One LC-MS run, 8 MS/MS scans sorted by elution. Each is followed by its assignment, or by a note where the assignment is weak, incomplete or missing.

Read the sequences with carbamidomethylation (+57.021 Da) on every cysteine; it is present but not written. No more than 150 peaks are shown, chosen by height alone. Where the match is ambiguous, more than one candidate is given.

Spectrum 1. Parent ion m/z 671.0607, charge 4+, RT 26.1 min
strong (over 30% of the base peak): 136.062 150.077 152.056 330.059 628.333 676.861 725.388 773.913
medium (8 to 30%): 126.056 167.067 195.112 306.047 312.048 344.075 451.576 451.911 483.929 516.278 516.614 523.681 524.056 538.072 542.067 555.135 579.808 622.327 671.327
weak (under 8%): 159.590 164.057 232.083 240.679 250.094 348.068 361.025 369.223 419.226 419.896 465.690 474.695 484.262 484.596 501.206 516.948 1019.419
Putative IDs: {"S(+79.97)HSGTSPDNTAPPPPPPRPQPSHSR": "40%", "SHSGTS(+79.97)PDNTAPPPPPPRPQPSHSR": "10%"}
Marked peaks, assuming the first:
195.112,int(PP)
419.226,y11^3
451.576,y12^3
451.911,y12^3 isotope
483.929,y13^3
484.262,y13^3 isotope
484.596,y13^3 2nd isotope
516.278,y14^3
516.614,y14^3 isotope
516.948,y14^3 2nd isotope
523.681,b10-H2O^2
579.808,y10^2
628.333,y11^2
676.861,y12^2
725.388,y13^2
773.913,y14^2

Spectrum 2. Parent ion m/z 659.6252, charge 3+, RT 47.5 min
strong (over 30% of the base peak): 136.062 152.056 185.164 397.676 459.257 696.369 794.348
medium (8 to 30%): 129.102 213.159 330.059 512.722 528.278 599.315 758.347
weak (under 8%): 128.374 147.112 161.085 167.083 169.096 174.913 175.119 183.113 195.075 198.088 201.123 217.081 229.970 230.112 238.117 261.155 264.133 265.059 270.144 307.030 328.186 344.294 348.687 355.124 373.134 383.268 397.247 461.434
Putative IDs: {"VLDTSS(+79.97)LTQSAPAS(+79.97)PTNK": "25%", "VLDTSSLT(+79.97)QSAPAS(+79.97)PTNK": "20%", "VLDTS(+79.97)SLTQSAPAS(+79.97)PTNK": "20%", "VLDT(+79.97)SSLTQSAPAS(+79.97)PTNK": "10%"}
Marked peaks, assuming the first:
129.102,y1-H2O
147.112,y1
169.096,int(AP)
185.164,a2
213.159,b2
217.081,int(DT)
230.112,int(TQ)
261.155,y2
265.059,int(S(+79.97)P)
328.186,b3
348.687,y7-H3PO4^2
397.676,y7^2
459.257,y4
528.278,y5-H3PO4
599.315,y6-H3PO4
696.369,y7-H3PO4
794.348,y7

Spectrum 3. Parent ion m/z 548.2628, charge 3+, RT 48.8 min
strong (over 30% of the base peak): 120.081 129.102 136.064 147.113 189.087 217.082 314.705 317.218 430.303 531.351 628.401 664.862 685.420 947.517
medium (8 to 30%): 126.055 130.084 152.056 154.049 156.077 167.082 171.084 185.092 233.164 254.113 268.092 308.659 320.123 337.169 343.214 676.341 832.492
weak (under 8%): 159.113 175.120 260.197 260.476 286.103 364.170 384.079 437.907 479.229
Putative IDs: {"SES(+79.97)PSKDFGPTLGLK": "95%"}
Mods: phosphorylation on S3 | Share of listed intensity explained: 77% | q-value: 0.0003 | Protein: Partitioning defective 3 homolog B (PARD3B, Q8TEW8) | Position in protein: 728-742 | Protein's organism: Homo sapiens
Marked peaks:
120.081,Imm-F
129.102,y1-H2O
130.084,y1-NH3
147.113,y1
159.113,y3^2
167.082,int(PS-H2O)
185.092,int(PS)
189.087,a2
217.082,b2
260.197,y2
286.103,b3-H3PO4
314.705,y6^2
317.218,y3
320.123,int(DFG)
343.214,y7^2
384.079,b3
430.303,y4
531.351,y5
628.401,y6
664.862,y13-H3PO4^2
685.420,y7
832.492,y8
947.517,y9

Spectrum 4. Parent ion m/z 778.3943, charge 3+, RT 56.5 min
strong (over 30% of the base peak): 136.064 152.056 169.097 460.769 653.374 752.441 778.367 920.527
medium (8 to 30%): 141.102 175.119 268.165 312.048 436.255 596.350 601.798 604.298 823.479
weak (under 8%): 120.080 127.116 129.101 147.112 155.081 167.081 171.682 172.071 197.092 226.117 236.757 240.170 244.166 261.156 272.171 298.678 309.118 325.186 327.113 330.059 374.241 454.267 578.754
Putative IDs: {"VSPGLPS(+79.97)PNLENGAPAVGPVQPR": "65%", "VS(+79.97)PGLPSPNLENGAPAVGPVQPR": "25%"}
Protein: LIM domain-containing protein 1 (LIMD1, Q9UGP4) | Position in protein: 271-293 | Protein's organism: Homo sapiens
Marked peaks, assuming the first:
155.081,int(PG)
169.097,b2-H2O
172.071,int(NG)
175.119,y1
226.117,int(QP)
268.165,int(PGL)
272.171,y2
298.678,y5^2
325.186,int(PNL)
436.255,b5-H2O
454.267,b5
460.769,y9^2
596.350,y5
653.374,y6
752.441,y7
823.479,y8
920.527,y9

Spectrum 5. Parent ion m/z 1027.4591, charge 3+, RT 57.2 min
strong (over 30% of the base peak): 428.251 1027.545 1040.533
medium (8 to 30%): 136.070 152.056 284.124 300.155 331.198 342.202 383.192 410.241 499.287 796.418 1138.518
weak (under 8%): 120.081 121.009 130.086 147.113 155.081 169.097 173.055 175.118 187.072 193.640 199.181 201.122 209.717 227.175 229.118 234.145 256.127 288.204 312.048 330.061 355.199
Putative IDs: {"LIDLEDSADVGDQPGEVGYSGS(+79.97)PAEAPPSK": "65%", "LIDLEDSADVGDQPGEVGYS(+79.97)GSPAEAPPSK": "20%"}
Protein: RalBP1-associated Eps domain-containing protein 1 (REPS1, Q96D71) | Position in protein: 371-400 | Protein's organism: Homo sapiens
Marked peaks, assuming the first:
130.086,y1-NH3
147.113,y1
155.081,int(PG)
169.097,int(PA)
173.055,int(GD)
187.072,int(AD)
199.181,a2
201.122,int(ID-CO)
227.175,b2
229.118,int(ID)
234.145,y2
284.124,int(PGE)
331.198,y3
342.202,b3
383.192,int(PGEV)
410.241,y4-H2O
428.251,y4
499.287,y5
796.418,y8

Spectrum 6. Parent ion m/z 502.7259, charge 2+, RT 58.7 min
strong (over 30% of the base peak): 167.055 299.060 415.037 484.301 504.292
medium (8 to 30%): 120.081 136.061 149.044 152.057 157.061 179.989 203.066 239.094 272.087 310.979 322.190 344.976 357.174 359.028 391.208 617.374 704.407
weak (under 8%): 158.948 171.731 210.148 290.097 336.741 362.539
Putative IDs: {"SDSLLS(+79.97)FR": "99%"}
Mods: phosphorylation on S6 | Share of listed intensity explained: 21% | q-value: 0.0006 | Protein: Cdc42 effector protein 1 (CDC42EP1, Q00587) | Position in protein: 190-197 | Protein's organism: Homo sapiens
Marked peaks:
120.081,Imm-F
203.066,b2
272.087,b3-H2O
290.097,b3
322.190,y2
391.208,y3-H3PO4
617.374,y5-H3PO4
704.407,y6-H3PO4

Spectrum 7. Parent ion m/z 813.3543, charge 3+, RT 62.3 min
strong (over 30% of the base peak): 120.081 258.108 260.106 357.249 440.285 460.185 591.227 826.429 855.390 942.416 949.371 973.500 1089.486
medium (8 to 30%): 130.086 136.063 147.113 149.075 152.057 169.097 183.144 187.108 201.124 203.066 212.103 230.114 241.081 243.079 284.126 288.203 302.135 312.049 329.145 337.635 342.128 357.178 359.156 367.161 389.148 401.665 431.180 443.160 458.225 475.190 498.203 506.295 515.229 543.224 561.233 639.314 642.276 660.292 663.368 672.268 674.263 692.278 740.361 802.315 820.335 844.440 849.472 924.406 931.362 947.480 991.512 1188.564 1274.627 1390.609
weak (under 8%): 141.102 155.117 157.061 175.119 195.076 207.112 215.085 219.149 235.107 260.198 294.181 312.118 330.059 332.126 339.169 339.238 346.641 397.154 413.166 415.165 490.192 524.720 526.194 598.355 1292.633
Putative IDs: {"MQEAMTQEVSDVFSDTTT(+79.97)PIK": "98%"}
Mods: phosphorylation on T18 | Share of listed intensity explained: 66% | Protein: Vinculin (VCL, P18206) | Position in protein: 587-607 | Protein's organism: Homo sapiens
Marked peaks:
120.081,Imm-F
130.086,y1-NH3
147.113,y1
169.097,int(VS-H2O)
187.108,int(VS)
203.066,int(SD)
207.112,int(FS-CO)
212.103,int(TQ-H2O)
230.114,int(TQ)
235.107,int(FS)
243.079,b2-NH3
258.108,int(QE)
260.106,b2
260.198,y2
284.126,int(VSD-H2O)
302.135,int(VSD)
329.145,int(QEA)
332.126,int(EAM)
339.169,int(QEV-H2O)
339.238,y3-H2O
357.178,int(QEV)
357.249,y3
359.156,int(TQE)
389.148,b3
431.180,int(EVSD)
440.285,y4-H3PO4
443.160,b4-NH3
458.225,int(TQEV)
460.185,b4
591.227,b5
639.314,y5
674.263,b6-H2O
692.278,b6
740.361,y6
802.315,b7-H2O
820.335,b7
844.440,y8-H3PO4
855.390,y7
924.406,y16^2
931.362,b8-H2O
942.416,y8
949.371,b8
991.512,y9-H3PO4
1089.486,y9
1188.564,y10
1292.633,y12-H3PO4
1390.609,y12

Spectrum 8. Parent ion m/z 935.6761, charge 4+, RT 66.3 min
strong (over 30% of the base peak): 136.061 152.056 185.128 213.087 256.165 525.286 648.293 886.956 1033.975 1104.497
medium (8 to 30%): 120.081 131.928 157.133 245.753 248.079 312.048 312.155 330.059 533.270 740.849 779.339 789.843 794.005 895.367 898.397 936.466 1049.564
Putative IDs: {"LAALKDEPQT(+79.97)VPDVPSFGESPPLS(+79.97)PIDMDTQER": "45%", "LAALKDEPQTVPDVPSFGES(+79.97)PPLS(+79.97)PIDMDTQER": "30%", "LAALKDEPQTVPDVPS(+79.97)FGESPPLS(+79.97)PIDMDTQER": "10%"}
Protein: Transcription factor JunD (JUND, P17535) | Position in protein: 236-268 | Protein's organism: Homo sapiens
Marked peaks, assuming the first:
120.081,Imm-F
157.133,a2
185.128,b2
213.087,int(PD)
256.165,b3
312.155,int(VPD)
525.286,b10-H3PO4^2
533.270,y4
648.293,y5
779.339,y6
789.843,y13^2
1049.564,b10-H3PO4
1104.497,y9

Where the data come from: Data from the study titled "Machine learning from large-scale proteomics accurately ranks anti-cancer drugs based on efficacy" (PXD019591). The sample under study is from Homo sapiens. Proteomic and phosphoproteomic profiling of a panel of AML, esophageal and hepatocellular carcinoma cell lines, each grown in three independent cultures, to train a machine learning model that ranks anti-cancer drugs by efficacy. Runs are basal profiles without drug treatment. Conditions of this sample: material: cancer cell line. Protein digestion was performed with trypsin. Instrument used: Q Exactive Plus.